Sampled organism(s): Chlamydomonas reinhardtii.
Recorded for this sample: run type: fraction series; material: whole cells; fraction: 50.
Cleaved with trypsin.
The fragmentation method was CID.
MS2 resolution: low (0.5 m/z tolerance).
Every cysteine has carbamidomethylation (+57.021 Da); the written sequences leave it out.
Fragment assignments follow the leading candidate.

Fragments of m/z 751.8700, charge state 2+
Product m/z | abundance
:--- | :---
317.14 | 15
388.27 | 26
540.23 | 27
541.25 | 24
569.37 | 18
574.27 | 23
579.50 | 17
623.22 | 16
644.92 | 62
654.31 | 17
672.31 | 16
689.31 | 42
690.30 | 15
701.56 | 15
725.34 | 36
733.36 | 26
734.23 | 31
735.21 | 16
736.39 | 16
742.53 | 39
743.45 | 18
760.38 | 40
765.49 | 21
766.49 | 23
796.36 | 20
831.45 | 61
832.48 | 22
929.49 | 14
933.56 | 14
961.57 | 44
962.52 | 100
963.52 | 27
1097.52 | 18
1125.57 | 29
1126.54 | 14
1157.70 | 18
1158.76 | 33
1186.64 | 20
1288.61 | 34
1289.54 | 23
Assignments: {"y3 +AAR": 317.14, "y4 +A": 388.27, "y6 +SV": 574.27, "y7 +D": 689.31, "y8 +A": 760.38, "y9 +A": 831.45, "y10 +M": 962.52, "y11 +Y": 1125.57, "y12 +Y": 1288.61, "y12(2+)": 644.92, "y13(2+) +I": 701.56, "b4": 541.25, "b5 +M": 672.31, "b8 +AAD": 929.49, "b11 +SVA": 1186.64, "b5-H2O": 654.31, "b6-H2O": 725.34, "b7-H2O": 796.36, "b10-H2O": 1097.52, "prec-H2O(2+)": 742.53, "y7 13C": 690.30, "y9 13C": 832.48, "y10 13C": 963.52, "y11 13C": 1126.54, "y12 13C": 1289.54}
Ranked matches:
1) TIYYMAADSVAAAR [very strong, 99%]
Mods: none
Molecular formula: C66H103N17O21S
Theoretical neutral mass: 1501.7235 Da
Share of listed intensity explained: 69%
Residues the ladder does not order: S9-V10, A12-R14